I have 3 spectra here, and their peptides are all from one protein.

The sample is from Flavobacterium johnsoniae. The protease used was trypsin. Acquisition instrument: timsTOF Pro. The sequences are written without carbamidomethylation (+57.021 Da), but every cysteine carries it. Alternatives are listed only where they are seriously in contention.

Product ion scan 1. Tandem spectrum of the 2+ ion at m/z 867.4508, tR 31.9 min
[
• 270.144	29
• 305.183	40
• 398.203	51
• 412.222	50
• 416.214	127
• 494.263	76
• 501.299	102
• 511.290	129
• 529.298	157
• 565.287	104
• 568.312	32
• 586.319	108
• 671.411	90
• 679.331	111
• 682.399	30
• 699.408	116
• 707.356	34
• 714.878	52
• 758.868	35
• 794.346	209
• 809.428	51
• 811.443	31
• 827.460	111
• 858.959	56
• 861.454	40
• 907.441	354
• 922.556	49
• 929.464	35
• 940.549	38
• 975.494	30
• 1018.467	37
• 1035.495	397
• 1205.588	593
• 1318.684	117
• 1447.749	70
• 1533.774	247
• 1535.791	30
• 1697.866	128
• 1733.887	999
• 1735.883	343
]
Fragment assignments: y5 565.287, y6 679.331, y7 794.346, y8 907.441, y9 1035.495, y11 1205.588, y12 1318.684, y14 1533.774, b4 416.214, b5 529.298, b6 586.319, b7 699.408, b8 827.460, b9 940.549, y9-17 1018.467, y13-18^2 714.878, y14-17^2 758.868, b3-18 270.144, b4-18 398.203, b5-18 511.290, b6-18 568.312, a7 671.411, parent 1733.887
Top hit: VTSQLGLQLDNTSTEK
Reliability: 99%

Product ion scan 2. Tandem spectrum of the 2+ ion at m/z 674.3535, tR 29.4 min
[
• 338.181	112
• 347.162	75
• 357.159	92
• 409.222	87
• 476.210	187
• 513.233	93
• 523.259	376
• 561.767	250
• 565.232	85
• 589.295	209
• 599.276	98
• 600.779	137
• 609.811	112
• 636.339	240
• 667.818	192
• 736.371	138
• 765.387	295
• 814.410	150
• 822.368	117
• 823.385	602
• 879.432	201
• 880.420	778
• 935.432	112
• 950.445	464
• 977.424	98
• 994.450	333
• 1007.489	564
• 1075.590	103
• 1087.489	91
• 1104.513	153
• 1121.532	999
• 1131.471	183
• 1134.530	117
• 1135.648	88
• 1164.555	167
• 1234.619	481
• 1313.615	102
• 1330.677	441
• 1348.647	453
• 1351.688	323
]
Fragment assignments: y2 338.181, y3 409.222, y4 523.259, y5 636.339, y6 765.387, y7 879.432, y9 1007.489, y10 1121.532, y11 1234.619, y10-17 1104.513
Top hit: ILNGANELNAYR
Reliability: 99%

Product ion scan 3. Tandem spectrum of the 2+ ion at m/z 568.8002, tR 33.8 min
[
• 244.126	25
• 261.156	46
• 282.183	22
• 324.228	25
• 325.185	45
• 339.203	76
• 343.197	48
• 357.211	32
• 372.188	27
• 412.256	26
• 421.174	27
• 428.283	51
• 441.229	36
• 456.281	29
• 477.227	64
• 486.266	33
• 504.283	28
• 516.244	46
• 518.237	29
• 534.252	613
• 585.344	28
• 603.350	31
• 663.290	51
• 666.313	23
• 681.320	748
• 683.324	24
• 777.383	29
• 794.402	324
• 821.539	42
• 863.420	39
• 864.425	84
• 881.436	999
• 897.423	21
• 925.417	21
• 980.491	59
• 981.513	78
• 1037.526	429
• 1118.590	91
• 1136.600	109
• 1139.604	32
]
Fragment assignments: y2 261.156, y4 477.227, y5 534.252, y6 681.320, y7 794.402, y8 881.436, y10 1037.526, b4 343.197, b5 456.281, b6 603.350, y2-17 244.126, y3-18 372.188, y5-18 516.244, y7-17 777.383, y8-18 863.420, b4-18 325.185, b6-18 585.344, parent 1136.600, GVSL internal 357.211, FGSE internal 421.174
Top hit: VGVSLFGSENK
Reliability: 99%

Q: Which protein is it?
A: SusC-like TonB-dependent receptor (Fjoh_4671, A5FAV4).

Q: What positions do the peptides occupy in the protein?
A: ILNGANELNAYR (319-330), VGVSLFGSENK (418-428), VTSQLGLQLDNTSTEK (513-528).

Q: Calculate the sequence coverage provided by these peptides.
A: The sequence coverage is 39 of 1111 residues, equal to 4%.